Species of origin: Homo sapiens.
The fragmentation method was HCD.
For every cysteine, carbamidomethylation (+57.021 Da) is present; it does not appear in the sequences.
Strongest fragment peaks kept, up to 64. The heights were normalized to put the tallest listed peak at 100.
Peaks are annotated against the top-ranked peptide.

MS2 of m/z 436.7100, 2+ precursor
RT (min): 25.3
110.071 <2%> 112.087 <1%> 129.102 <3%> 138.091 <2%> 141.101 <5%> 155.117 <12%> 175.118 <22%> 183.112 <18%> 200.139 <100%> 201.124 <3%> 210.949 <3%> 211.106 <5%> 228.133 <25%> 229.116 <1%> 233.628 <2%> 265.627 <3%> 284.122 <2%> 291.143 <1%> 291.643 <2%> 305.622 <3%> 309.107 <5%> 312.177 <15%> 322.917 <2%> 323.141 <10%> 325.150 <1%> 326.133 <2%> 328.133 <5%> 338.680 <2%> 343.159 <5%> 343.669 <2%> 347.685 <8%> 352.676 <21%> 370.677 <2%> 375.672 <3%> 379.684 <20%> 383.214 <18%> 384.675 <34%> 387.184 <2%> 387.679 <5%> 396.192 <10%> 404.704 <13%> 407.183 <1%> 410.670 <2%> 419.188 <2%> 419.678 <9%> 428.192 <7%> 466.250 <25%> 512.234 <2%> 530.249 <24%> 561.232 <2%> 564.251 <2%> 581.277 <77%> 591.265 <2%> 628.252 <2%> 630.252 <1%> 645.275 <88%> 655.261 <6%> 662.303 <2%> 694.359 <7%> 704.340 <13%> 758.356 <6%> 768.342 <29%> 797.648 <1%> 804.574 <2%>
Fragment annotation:
* 175.118 = y1 +R
* 312.177 = y2 +H
* 383.214 = y3 +A
* 530.249 = y4 +M[Oxidation]
* 265.627 = y4++
* 645.275 = y5 +D
* 323.141 = y5++
* 758.356 = y6 +L
* 379.684 = y6++
* 228.133 = b2 +NL
* 343.159 = b3 +D
* 561.232 = b5 +M[Oxidation]A
* 466.250 = y4-CH4SO
* 512.234 = y4-H2O
* 233.628 = y4-CH4SO++
* 581.277 = y5-CH4SO
* 628.252 = y5-NH3
* 291.143 = y5-CH4SO++
* 694.359 = y6-CH4SO
* 347.685 = y6-CH4SO++
* 370.677 = y6-H2O++
* 211.106 = b2-NH3
* 325.150 = b3-H2O
* 326.133 = b3-NH3
* 200.139 = a2
* 404.704 = p-CH4SO++
* 428.192 = p-NH3++
* 201.124 = LD-CO internal
* 229.116 = LD internal
* 110.071 = imm(H)
* 112.087 = imm(R-NH3)
Peptide candidates: {"NLDM[Oxidation]AHR": 0.90}
Calculated monoisotopic mass: 871.3970 Da | Error: +9.6 ppm | Bonds covered: 6 of 6